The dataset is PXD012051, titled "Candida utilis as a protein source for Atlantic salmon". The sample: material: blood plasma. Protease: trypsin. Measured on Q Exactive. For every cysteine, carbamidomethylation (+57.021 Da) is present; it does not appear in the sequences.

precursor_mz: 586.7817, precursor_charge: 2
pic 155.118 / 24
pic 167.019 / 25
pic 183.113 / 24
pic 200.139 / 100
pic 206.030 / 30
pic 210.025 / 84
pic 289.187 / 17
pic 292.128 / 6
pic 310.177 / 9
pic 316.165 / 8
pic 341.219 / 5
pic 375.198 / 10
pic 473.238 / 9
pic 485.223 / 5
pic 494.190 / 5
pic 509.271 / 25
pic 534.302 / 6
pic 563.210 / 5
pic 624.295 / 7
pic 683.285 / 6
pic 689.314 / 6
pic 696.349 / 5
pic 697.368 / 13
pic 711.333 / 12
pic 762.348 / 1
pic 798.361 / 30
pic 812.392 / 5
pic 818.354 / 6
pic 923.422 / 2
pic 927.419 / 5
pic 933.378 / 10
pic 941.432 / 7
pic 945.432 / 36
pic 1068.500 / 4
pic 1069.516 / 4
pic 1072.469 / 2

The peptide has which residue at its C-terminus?
K = lysine.

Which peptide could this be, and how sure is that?
NLFSSDGYAAK
P(correct): 99%
Next best: -

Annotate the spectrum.
m/z 200.139: a2+
m/z 289.187: y3+
m/z 292.128: internal-GYA
m/z 375.198: b3+
m/z 509.271: y5+
m/z 624.295: y6+
m/z 711.333: y7+
m/z 798.361: y8+
m/z 927.419: y9-H2O+
m/z 945.432: y9+

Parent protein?
Serotransferrin-1 (tf1, P80426), residues 282 to 292; it is shared, with other genes numbering 5.

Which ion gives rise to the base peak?
You are looking at a2+ at m/z 200.139, which corresponds to the first 2 residues (NL), charge 1+, minus CO.

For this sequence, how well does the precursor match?
The expected m/z is 586.7828, making the error -1.8 ppm.